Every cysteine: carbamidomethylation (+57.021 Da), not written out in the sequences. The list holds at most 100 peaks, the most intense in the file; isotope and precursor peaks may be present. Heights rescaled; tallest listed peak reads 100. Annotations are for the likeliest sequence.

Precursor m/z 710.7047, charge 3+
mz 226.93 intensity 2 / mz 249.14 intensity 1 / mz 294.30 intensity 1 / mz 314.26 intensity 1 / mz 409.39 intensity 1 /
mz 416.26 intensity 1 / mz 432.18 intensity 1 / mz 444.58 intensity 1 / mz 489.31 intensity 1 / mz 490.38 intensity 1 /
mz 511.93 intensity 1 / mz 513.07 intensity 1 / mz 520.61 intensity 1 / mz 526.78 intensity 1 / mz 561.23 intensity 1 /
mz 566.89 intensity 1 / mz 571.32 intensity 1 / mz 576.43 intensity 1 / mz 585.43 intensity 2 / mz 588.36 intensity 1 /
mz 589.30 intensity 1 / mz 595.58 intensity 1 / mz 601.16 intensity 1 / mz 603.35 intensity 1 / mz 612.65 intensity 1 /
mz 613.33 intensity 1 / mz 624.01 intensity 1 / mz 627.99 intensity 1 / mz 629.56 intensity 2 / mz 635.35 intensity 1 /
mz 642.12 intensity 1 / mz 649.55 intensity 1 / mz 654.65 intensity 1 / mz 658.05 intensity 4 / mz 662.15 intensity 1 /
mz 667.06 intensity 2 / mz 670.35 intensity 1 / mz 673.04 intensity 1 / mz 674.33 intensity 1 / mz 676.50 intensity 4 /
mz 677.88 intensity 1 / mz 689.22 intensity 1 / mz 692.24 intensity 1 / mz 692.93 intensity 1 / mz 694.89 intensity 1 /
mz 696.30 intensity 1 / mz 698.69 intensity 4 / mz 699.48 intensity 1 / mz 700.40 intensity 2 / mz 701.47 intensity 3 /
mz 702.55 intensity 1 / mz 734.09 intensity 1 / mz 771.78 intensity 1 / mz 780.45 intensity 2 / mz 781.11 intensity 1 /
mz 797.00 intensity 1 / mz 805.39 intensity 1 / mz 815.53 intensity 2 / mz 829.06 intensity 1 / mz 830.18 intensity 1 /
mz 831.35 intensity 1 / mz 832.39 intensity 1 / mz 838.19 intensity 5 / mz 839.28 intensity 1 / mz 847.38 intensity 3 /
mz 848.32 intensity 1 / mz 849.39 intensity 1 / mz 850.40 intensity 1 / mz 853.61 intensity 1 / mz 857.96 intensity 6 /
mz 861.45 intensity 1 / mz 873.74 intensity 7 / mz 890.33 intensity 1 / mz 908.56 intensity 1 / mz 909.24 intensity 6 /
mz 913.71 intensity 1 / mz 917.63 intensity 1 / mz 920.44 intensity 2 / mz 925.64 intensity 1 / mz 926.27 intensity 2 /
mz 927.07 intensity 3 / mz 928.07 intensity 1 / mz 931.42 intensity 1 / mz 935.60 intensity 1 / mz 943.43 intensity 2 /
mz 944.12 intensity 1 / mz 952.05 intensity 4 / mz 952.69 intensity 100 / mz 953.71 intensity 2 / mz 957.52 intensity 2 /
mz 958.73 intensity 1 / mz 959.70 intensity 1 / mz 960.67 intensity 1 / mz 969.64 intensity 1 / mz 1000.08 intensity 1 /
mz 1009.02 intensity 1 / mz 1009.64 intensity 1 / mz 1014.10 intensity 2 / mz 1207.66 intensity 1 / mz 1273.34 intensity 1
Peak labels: 676.50 = y6+; 698.69 = y13++; 838.19 = y15++; 873.74 = y16++; 909.24 = y17++; 952.69 = y18++
Sequence: LISAADYATSIGKYDEALTK, high
Chemical formula: C95H152N22O33
Monoisotopic mass: 2129.0892 Da
Mass error: +1.4 ppm
Taxon: Anaerotignum neopropionicum
Measured neutral mass: 2129.092 Da

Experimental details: The study covers Acetobacterium wieringae and Anaerotignum neopropionicum DSM 3847. Sample details: strain: Acetobacterium wieringae strain JM + Anaerotignum neopropionicum DSM 3847; material: cell pellet; treatment: carbon monoxide with 20 mM acetate; medium: basal medium with 1 mM formate, 0.1 g/L yeast extract, 20 mM acetate, CO/N2/CO2 (50:30:20) headspace; time: day 15; extract: SDS lysate, in-gel trypsin digest; fraction: gel slice 1. The peptides result from digestion with trypsin. For these measurements the instrument was LTQ Orbitrap and fragmentation was done by CID. Expect fragment mass errors of up to 0.5 m/z.